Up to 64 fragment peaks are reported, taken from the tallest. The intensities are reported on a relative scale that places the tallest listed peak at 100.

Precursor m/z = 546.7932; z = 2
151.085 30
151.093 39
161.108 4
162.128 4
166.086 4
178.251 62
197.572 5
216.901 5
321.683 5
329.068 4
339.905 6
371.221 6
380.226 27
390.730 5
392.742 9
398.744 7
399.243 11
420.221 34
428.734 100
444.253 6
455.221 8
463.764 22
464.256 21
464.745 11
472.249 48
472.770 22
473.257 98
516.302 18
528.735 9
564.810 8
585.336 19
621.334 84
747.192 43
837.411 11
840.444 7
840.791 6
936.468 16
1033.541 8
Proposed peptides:
1. RVSEIRDAF (0.99)
Calculated monoisotopic mass: 1091.5724 Da | Precursor error: -0.5 ppm | Backbone bonds with an ion: 7 of 8 | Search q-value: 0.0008 | Organism: Homo sapiens | Measured neutral mass: 1091.572 Da
Annotated peaks: 166.086 y1 +F, 621.334 y5, 837.411 y7 +SE, 936.468 y8 +V, 472.249 b4, 585.336 b5 +I, 371.221 b6++ +R, 428.734 b7++ +D, 464.256 b8++ +A, 455.221 b4-NH3, 420.221 b7-NH3++, 444.253 a4

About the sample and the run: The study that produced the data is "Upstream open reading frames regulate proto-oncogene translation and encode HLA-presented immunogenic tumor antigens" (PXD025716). The sample is from Homo sapiens. Experimental condition: material: CD34-enriched hematopoietic progenitor cells from mobilized blood; clinical group: benign (no hematological malignancy); extract: HLA class I peptides (W6/32 immunoaffinity); method: nano-LC-MS/MS, Orbitrap Fusion Lumos, CID, positive. The peptides were analyzed without enzymatic digestion. Note that fragmentation was by CID.